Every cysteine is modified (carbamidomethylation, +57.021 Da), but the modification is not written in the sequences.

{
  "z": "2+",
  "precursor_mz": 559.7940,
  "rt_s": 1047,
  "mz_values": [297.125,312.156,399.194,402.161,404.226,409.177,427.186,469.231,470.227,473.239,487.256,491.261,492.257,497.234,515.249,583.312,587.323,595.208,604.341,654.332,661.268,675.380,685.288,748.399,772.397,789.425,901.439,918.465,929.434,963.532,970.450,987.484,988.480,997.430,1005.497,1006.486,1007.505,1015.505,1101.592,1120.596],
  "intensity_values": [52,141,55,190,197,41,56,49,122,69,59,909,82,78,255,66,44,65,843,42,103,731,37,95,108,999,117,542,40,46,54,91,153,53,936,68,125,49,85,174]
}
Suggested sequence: ISENALSTQR
ID confidence: firm, 99%
PTMs: none
Molecular formula: C45H79N15O18
Calculated monoisotopic mass: 1117.5728 Da
Explained intensity: 80%
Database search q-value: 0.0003
Protein: TonB-linked outer membrane protein, SusC/RagA family (SAMN05444388_10228, A0A1M5IBV6)
Measured neutral mass: 1117.573 Da
Matched peaks: 404.226 is y3 | 491.261 is y4 | 604.341 is y5 | 675.380 is y6 | 789.425 is y7 | 918.465 is y8 | 1005.497 is y9 | 515.249 is b5 | 587.323 is y5-NH3 | 772.397 is y7-NH3 | 901.439 is y8-NH3 | 987.484 is y9-H2O | 988.480 is y9-NH3 | 312.156 is b3-H2O | 427.186 is b4-NH3 | 497.234 is b5-H2O | 487.256 is a5 | 402.161 is internal SENA

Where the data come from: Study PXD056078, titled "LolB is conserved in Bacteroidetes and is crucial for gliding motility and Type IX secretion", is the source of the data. The sample material stems from Flavobacterium johnsoniae. Proteolytic enzyme: trypsin. Data were collected on timsTOF Pro.